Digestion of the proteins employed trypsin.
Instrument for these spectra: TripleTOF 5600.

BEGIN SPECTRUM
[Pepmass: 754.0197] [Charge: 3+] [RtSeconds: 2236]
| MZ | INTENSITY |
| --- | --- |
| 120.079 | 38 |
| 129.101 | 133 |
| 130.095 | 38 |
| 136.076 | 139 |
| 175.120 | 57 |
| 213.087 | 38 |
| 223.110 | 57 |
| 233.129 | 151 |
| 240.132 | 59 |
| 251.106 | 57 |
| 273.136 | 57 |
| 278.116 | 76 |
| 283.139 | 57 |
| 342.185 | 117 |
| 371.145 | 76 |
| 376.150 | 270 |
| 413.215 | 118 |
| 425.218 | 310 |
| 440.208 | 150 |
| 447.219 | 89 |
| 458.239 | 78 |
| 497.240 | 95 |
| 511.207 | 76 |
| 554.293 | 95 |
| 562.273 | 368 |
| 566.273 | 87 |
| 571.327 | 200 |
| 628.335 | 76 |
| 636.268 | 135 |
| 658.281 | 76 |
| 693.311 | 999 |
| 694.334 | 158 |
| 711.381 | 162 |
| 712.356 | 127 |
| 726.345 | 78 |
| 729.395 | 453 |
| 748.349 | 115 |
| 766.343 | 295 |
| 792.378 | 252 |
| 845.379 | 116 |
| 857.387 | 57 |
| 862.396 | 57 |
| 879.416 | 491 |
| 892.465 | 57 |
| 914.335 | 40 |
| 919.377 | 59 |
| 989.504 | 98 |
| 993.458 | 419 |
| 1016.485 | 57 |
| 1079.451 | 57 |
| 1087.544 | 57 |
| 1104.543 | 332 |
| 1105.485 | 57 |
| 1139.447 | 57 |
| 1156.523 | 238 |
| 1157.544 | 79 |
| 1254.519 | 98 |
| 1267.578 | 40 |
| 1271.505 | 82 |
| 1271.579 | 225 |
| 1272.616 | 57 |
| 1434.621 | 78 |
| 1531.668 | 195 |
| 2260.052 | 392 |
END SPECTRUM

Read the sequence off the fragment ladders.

The precursor's neutral mass is 2259.037 Da, given m/z 754.0197 and charge 3+.

y series, C-terminal residue first, counted from water plus a proton (19.018):
y1 175.120: +156.102 = R
y3 425.218: +250.098 = possibly S + Y
y4 562.273: +137.055 = H
y5 693.311: +131.038 = M
y6 792.378: +99.067 = V
y7 879.416: +87.038 = S
y8 993.458: +114.042 = N
y9 1156.523: +163.065 = Y
y11 1434.621: +278.098 = possibly D + Y, or F + M
y12 1531.668: +97.047 = P
Step from the final y ion to the whole peptide (MH+): 728.38 = residues left unassigned

b-ion ladder, read starting at the N-terminus, from a single proton (1.007):
b? 458.239: +457.232 = residues left unassigned
b? 571.327: +113.088 = L/I
b? 628.335: +57.008 = G
b? 729.395: +101.060 = T
b? 989.504: +260.109 = possibly L/I + M(+15.99), or P + Y
b? 1104.543: +115.039 = D

Across the two ladders, b 989.504 to the complement of y 1434.621: 163.07 = Y

Together the steps give [457.232 Da]LGTPYDYNSVMH[250.098 Da]R, with each open stretch written as its mass. Mass does not tell L from I, so L stands for either.

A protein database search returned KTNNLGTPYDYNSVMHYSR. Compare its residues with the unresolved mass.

KTNN weighs 457.228, for the gap of 457.232.
YS weighs 250.095, for the gap of 250.098.
Calculated mass 2259.038 Da; observed 2259.037 Da.

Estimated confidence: 99%
Interpreted peaks:
y5	693.311
y7	879.416
b7	729.395
y8	993.458
parent	2260.052
y4	562.273
b10	1104.543
y3	425.218
y12^2	766.343
int PYD	376.150
y6	792.378
y9	1156.523
b5	571.327
y12	1531.668
b7-H2O	711.381
y7^2	440.208
Y immonium	136.076
y10^2	636.268
b7-NH3	712.356
y14^2	845.379
parent-NH3^3	748.349
b9	989.504
y10-NH3	1254.519
y8^2	497.240
b5-NH3	554.293
y11	1434.621
b4	458.239
int YN	278.116
b6	628.335
y1	175.120
y7-NH3	862.396
b11	1267.578